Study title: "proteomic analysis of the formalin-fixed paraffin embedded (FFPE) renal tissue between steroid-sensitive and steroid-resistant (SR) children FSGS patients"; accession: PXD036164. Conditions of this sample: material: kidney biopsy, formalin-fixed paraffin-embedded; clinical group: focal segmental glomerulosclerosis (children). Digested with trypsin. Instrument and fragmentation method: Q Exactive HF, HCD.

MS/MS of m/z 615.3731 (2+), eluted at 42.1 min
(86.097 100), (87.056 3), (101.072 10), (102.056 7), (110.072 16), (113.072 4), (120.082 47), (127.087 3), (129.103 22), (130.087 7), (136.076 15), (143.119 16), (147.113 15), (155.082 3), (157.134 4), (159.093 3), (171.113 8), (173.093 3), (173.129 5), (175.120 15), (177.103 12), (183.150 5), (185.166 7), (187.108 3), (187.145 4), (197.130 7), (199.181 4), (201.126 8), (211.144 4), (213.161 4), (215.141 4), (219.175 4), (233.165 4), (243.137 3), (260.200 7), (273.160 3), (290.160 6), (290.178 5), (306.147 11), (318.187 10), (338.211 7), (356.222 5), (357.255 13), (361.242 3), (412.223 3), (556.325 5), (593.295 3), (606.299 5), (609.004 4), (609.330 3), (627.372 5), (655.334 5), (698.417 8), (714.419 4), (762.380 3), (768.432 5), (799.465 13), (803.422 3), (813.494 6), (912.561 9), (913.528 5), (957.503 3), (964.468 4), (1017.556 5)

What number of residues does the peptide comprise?
Its length is 12 residues.

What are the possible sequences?
1) GLFLTAAAQPLK | high

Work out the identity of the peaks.
L/I immonium 86.097, F immonium 120.082, y1-18 129.103, a2 143.119, y1 147.113, y3 357.255, y8 799.465, b3 318.187, Q immonium 101.072, y9 912.561, b2 171.113, y7 698.417, y1-17 130.087, y2 260.200, int. LT-18 197.130, int. PL-28 183.150, y6 627.372, int. LT 215.141, int. PL 211.144, int. LT-28 187.145, int. TA-18 155.082, int. TA 173.093

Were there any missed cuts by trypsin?
No missed cleavages.